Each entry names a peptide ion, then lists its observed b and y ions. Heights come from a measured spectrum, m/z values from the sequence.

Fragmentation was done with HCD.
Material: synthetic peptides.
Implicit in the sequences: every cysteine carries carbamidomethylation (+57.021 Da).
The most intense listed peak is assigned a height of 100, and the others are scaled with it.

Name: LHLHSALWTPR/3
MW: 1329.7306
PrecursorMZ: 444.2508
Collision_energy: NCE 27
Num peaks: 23
175.119 7 y1+
251.150 44 b2+
272.172 24 y2+
280.153 8 y4++
294.666 25 b5++
330.185 31 b6++
336.695 4 y5++
364.234 8 b3+
373.219 48 y3+
386.727 12 b7++
479.767 4 b8++
484.259 9 y8++
501.293 10 b4+
540.801 9 y9++
559.299 100 y4+
588.325 5 b5+
609.331 16 y10++
659.362 30 b6+
672.383 39 y5+
743.420 9 y6+
772.446 17 b7+
830.452 15 y7+
967.511 6 y8+

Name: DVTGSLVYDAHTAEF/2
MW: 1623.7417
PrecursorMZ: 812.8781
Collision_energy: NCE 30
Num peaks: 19
166.086 24 y1+
215.103 75 b2+
295.129 5 y2+
316.150 33 b3+
373.172 14 b4+
460.204 30 b5+
526.738 3 y9++
573.288 20 b6+
604.273 39 y5+
672.356 12 b7+
675.310 27 y6+
790.337 28 y7+
953.400 100 y8+
1052.468 63 y9+
1165.552 22 y10+
1252.584 12 y11+
1259.590 4 b12+
1309.606 26 y12+
1410.654 18 y13+

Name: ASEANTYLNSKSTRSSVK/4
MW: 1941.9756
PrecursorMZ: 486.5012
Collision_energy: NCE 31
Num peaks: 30
147.113 31 y1+
159.076 37 b2+
246.181 3 y2+
288.119 14 b3+
327.189 5 y9+++
359.156 4 b4+
365.204 5 y10+++
382.717 6 y7++
402.898 10 y11+++
420.245 3 y4+
446.764 8 y8++
457.253 15 y12+++
490.280 36 y9++
490.935 19 y13+++
528.950 13 y14+++
547.302 83 y10++
552.629 14 y15+++
595.643 2 y16+++
603.844 100 y11++
624.653 4 y17+++
677.394 7 y6+
685.375 73 y12++
735.899 59 y13++
764.426 18 y7+
792.921 37 y14++
828.439 39 y15++
892.521 5 y8+
979.553 6 y9+
1093.596 6 y10+
1206.680 2 y11+

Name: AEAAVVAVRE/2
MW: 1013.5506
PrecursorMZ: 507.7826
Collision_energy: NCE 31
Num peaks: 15
148.060 7 y1+
201.087 79 b2+
272.124 66 b3+
287.171 1 y5++
304.162 8 y2+
336.706 3 y6++
343.161 39 b4+
403.230 13 y3+
442.230 14 b5+
474.267 49 y4+
541.298 2 b6+
573.336 100 y5+
672.404 54 y6+
743.441 34 y7+
814.478 54 y8+

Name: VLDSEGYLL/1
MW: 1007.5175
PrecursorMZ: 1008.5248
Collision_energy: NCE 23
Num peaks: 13
213.160 1 b2+
245.186 1 y2+
328.187 3 b3+
415.219 2 b4+
465.271 2 y4+
544.261 14 b5+
594.313 5 y5+
601.283 15 b6+
681.345 6 y6+
764.346 100 b7+
796.372 6 y7+
877.430 86 b8+
909.456 1 y8+

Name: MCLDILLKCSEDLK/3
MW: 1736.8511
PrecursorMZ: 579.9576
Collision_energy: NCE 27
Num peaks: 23
147.113 5 y1+
260.197 30 y2+
292.078 26 b2+
375.224 2 y3+
405.162 3 b3+
440.216 3 y7++
496.758 3 y8++
520.189 5 b4+
553.300 4 y9++
574.287 4 b9++
591.298 3 y5+
609.842 11 y10++
633.273 5 b5+
667.355 21 y11++
723.897 88 y12++
739.838 7 b12++
746.358 4 b6+
751.329 11 y6+
803.913 100 y13++
859.442 2 b7+
879.424 9 y7+
992.508 7 y8+
1105.592 3 y9+

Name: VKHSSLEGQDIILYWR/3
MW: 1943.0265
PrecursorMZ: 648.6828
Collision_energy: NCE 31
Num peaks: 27
175.119 14 y1+
228.171 5 b2+
270.150 1 b5++
361.198 14 y2+
365.230 2 b3+
391.214 6 b7++
419.725 4 b8++
452.262 4 b4+
483.754 8 b9++
524.262 54 y3+
539.294 2 b5+
541.267 68 b10++
597.809 23 b11++
637.346 97 y4+
652.378 8 b6+
654.351 6 b12++
750.430 100 y5+
781.420 11 b7+
838.442 6 b8+
863.514 22 y6+
966.500 4 b9+
978.541 31 y7+
1081.527 25 b10+
1106.599 1 y8+
1163.621 4 y9+
1194.611 8 b11+
1307.695 2 b12+

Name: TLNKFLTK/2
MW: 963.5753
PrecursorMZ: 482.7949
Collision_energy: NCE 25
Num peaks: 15
147.113 18 y1+
215.139 38 b2+
248.160 16 y2+
329.182 4 b3+
361.245 5 y3+
375.729 27 y6++
432.271 25 y7++
457.277 4 b4+
508.313 15 y4+
604.345 10 b5+
636.408 13 y5+
717.429 11 b6+
750.451 100 y6+
818.477 9 b7+
863.535 3 y7+

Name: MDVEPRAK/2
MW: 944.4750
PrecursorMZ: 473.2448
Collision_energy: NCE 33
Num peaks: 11
147.113 37 y1+
218.150 2 y2+
247.075 41 b2+
346.143 11 b3+
350.211 5 y6++
407.725 6 y7++
471.304 100 y4+
600.346 30 y5+
699.415 49 y6+
799.377 14 b7+
814.442 54 y7+

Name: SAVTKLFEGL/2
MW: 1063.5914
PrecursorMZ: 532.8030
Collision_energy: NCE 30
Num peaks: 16
132.102 38 y1+
159.076 60 b2+
189.123 45 y2+
258.145 19 b3+
318.166 7 y3+
359.193 8 b4+
453.768 11 y8++
465.234 6 y4+
578.318 7 y5+
600.372 8 b6+
706.413 29 y6+
747.440 10 b7+
807.461 100 y7+
876.483 10 b8+
906.529 55 y8+
933.504 9 b9+

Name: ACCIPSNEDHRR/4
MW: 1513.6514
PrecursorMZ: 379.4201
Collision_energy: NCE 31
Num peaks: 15
175.119 40 y1+
232.075 37 b2+
234.643 99 y3++
292.157 6 y4++
331.220 2 y2+
337.497 7 y8+++
356.678 6 y5++
392.106 41 b3+
413.699 25 y6++
457.215 74 y7++
468.279 19 y3+
505.190 7 b4+
505.742 100 y8++
562.284 2 y9++
583.306 2 y4+

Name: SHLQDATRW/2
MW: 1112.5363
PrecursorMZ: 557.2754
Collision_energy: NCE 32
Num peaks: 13
205.097 1 y1+
225.098 100 b2+
338.182 26 b3+
361.198 2 y2+
455.230 5 b8++
462.246 3 y3+
466.241 3 b4+
513.759 20 y8++
533.283 16 y4+
581.268 3 b5+
648.310 15 y5+
776.369 38 y6+
889.453 55 y7+

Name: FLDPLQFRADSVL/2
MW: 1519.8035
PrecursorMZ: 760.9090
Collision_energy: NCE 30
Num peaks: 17
132.102 9 y1+
231.170 7 y2+
261.160 41 b2+
376.187 45 b3+
573.319 39 y10++
586.324 4 b5+
630.833 5 y11++
645.828 10 b11++
660.367 10 y6+
695.362 4 b12++
714.382 5 b6+
807.436 26 y7+
935.495 30 y8+
1048.579 21 y9+
1145.631 100 y10+
1260.658 57 y11+
1290.648 9 b11+